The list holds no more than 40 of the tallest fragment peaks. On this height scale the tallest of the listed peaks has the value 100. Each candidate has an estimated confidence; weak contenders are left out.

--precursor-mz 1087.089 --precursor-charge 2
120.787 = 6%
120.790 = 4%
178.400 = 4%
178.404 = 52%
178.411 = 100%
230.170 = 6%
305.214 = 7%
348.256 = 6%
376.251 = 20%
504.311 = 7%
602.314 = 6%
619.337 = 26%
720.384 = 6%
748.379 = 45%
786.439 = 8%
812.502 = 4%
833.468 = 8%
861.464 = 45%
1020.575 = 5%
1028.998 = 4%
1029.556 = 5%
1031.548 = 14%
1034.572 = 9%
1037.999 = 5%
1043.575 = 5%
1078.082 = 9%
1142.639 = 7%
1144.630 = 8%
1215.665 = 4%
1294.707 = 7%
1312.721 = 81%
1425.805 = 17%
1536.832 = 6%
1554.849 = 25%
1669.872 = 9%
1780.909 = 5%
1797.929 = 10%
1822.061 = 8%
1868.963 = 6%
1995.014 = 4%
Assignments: y6 602.314 | y10 1031.548 | y11 +L 1144.630 | y12 +A 1215.665 | y13 +P 1312.721 | y14 +I 1425.805 | y15 +E 1554.849 | y16 +D 1669.872 | y17 +Q 1797.929 | b1 +[+304.2071]-A 376.251 | b2 +Q 504.311 | b3 +D 619.337 | b4 +E 748.379 | b5 +I 861.464 | b7 +PA 1029.556 | b8 +L 1142.639 | b12++ 786.439 | b17++ 1034.572 | y13-H2O 1294.707 | y15-H2O 1536.832 | y17-NH3 1780.909 | a1 348.256 | a4 720.384 | a5 833.468 | precursor-H2O++ 1078.082 | tag ion 305.214
ID: [+304.2071]-AQDEIPALSVSRPQTGLS
Reliability: 99%
Modifications: a TMTpro tag on the N-terminus; Formula: C87[13C]7H158N24[15N]2O32; Monoisotopic mass: 2172.1711 Da; Intensity explained: 65%; Bond coverage: 10 of 17; Precursor neutral mass: 2172.163 Da; Specificity: one end was not made by the enzyme; Residues the ladder does not order: S9-R12, P13-L17

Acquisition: The sample material stems from Homo sapiens. The study asks whether O-acetyl-ADP-ribose, a byproduct of sirtuin deacetylation, and related metabolites bind proteins. HCT116 cell lysates were treated with water or each metabolite, heated over a temperature gradient, and the soluble proteome was quantified in one TMTpro multiplex using a proteome integral solubility (PISA) assay. The runs are basic reversed-phase fractions of that single multiplex. Sample details: strain: HCT116; material: cell lysate; extract: soluble fraction after 48-58 °C heat gradient; multiplexed treatments: water control, O-acetyl-ADP-ribose, ADP-ribose, nicotinamide, NAD, AMP (1 mM each). The peptides come from proteins digested with trypsin. The mass spectrometer used was Orbitrap Fusion Lumos, with HCD as the fragmentation method.